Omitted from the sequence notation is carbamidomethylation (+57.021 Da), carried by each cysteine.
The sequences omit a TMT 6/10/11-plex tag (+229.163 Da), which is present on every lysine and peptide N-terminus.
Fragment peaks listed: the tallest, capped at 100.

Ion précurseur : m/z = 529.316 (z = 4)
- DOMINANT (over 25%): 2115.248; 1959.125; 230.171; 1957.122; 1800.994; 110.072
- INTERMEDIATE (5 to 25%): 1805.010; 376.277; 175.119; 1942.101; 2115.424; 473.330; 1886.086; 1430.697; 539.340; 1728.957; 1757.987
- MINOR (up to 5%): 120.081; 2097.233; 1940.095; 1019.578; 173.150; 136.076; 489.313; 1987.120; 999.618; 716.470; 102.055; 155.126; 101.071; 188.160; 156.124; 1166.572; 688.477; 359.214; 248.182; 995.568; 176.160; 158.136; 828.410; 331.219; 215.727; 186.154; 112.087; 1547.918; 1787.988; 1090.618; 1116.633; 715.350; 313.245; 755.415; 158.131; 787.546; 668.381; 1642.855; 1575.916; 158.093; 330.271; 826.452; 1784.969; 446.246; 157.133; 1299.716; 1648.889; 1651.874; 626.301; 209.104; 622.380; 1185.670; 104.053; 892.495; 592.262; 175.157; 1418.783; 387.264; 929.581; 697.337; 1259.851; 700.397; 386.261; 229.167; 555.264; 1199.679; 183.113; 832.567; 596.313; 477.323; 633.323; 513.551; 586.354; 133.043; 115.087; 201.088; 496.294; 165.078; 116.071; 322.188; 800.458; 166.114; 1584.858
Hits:
1) EKVNKCEYK (probable)
Mods: only the fixed ones
Elemental formula: C83[13C]16H164N18[15N]4O25S
Share of listed intensity explained: 17%
Bonds covered: 8 of 8
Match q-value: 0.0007
Organism: Homo sapiens
Order taken from the database: none
Peak annotations:
376.28,y1
539.34,y2
668.38,y3
828.41,y4
1185.67,y5
1299.72,y6
359.21,b1
716.47,b2
929.58,b4
1575.92,b7
331.22,a1
688.48,a2
787.55,a3
1547.92,a7
102.06,immonium E
133.04,immonium C(cam)
136.08,immonium Y
230.17,whole tag

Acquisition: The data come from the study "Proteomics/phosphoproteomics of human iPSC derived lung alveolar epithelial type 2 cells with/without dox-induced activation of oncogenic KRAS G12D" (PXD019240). The sample was sourced from Homo sapiens. Sample conditions: strain: iPSC line with NKX2-1 GFP and SFTPC tdTomato reporters; material: iPSC-derived alveolar epithelial type 2 cells; genotype: doxycycline-inducible KRAS G12D in AAVS1; extract: whole proteome; tmt mix: doxycycline vs vehicle. Digested with trypsin. Run on Q Exactive HF-X. Charge deconvolution was applied to those fragments whose charge was readable.